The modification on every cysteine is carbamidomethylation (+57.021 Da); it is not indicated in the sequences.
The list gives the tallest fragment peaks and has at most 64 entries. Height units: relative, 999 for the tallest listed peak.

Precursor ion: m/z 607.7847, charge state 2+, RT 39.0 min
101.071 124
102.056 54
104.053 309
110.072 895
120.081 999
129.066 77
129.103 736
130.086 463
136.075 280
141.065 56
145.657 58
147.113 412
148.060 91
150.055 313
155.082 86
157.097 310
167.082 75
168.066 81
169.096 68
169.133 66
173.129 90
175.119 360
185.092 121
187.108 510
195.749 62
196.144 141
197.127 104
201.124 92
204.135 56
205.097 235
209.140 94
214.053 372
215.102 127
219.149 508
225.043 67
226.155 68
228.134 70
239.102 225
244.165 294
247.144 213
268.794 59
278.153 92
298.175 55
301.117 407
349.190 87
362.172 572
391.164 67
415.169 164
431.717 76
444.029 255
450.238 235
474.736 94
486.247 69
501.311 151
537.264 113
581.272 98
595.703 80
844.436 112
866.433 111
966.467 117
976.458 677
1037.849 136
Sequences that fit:
- TM(+15.99)SANLMTAMK - low
- TMSANLM(+15.99)TAMK - low
The doubt is over which residue is modified.
Observed mass: 1213.555 Da
Matched peaks for the first candidate: 104.053: immonium M, 129.103: y1-18, 130.086: y1-17, 147.113: y1, 185.092: b2-64, 278.153: y2, 349.190: y3, 450.238: y4, 474.736: y9-18(2+), 581.272: y5, 966.467: y9

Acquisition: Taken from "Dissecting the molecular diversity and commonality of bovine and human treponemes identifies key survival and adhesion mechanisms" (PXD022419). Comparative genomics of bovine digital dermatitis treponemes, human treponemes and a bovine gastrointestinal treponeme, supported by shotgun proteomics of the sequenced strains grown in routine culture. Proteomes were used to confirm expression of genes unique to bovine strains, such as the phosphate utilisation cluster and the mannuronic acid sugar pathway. Recorded for this sample: material: cell pellet. Proteins were proteolysed with trypsin. Spectra from Q Exactive.